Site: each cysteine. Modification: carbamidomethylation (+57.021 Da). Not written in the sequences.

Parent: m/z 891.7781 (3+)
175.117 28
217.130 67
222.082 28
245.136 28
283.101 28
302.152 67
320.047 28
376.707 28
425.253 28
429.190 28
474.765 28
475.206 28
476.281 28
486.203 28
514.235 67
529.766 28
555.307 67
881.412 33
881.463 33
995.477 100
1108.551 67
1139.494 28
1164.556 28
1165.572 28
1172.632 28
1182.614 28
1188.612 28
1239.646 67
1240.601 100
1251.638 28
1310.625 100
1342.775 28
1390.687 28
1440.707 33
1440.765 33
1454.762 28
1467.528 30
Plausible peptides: {"MLGAQSLPYTSTIAMLNANYMLNR": "probable, 90%"}
Modified residues: none
Elemental formula: C116H189N31O35S3
Monoisotopic mass: 2672.3124 Da
Error: +0.0 ppm
Intensity explained: 28%
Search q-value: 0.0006
Measured neutral mass: 2672.312 Da
Order not shown by the fragments: M1-L2, A4-I13, A14-M15, A18-N23
Interpreted peaks:
- y1, 175.117
- y7, 881.412
- y8, 995.477
- y9, 1108.551
- y11, 1310.625
- b2, 245.136
- b3, 302.152

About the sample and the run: Experimental condition: organism: Schwanniomyces etchellsii; strain: CECT 11406; material: yeast cells. Digested with trypsin. Measurements were performed with TripleTOF 6600+ as the instrument.